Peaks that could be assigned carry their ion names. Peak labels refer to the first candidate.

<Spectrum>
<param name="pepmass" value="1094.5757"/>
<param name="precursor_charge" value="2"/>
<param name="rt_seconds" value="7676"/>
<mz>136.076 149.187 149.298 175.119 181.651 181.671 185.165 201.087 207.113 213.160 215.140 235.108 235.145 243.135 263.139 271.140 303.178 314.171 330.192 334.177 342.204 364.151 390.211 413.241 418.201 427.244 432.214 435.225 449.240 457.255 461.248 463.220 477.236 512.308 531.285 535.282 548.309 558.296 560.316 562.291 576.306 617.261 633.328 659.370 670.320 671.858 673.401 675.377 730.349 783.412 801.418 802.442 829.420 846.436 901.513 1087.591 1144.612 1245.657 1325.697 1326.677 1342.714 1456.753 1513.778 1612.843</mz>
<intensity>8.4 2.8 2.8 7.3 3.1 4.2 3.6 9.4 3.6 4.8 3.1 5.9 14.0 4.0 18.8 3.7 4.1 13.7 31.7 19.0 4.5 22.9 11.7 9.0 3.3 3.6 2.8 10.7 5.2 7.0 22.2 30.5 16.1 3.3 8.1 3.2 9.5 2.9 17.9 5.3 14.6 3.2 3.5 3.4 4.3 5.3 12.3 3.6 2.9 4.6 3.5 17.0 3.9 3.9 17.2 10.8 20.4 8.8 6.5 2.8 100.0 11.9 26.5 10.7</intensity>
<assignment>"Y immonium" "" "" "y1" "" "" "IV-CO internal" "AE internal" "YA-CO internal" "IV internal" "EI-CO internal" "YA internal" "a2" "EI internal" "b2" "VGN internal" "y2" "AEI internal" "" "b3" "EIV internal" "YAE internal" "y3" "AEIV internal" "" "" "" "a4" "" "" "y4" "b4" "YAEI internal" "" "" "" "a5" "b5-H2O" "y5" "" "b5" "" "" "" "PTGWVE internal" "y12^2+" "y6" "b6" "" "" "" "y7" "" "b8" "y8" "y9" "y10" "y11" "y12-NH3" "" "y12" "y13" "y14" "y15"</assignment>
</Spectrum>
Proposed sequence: VYAEIVGNPTGWVEIVASQR
Estimated probability: 0.99
PTMs: none
Chemical formula: C99H154N26O30
Precursor error: +2.0 ppm
Intensity explained: 83%
Neutral mass: 2187.137 Da
Stretches of unproven order: V1-Y2

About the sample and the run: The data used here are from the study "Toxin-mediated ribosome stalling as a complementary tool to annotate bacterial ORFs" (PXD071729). Material from Mycobacterium tuberculosis H37Rv was analysed. The protein sample was treated with trypsin for digestion. Source instrument: Orbitrap Eclipse.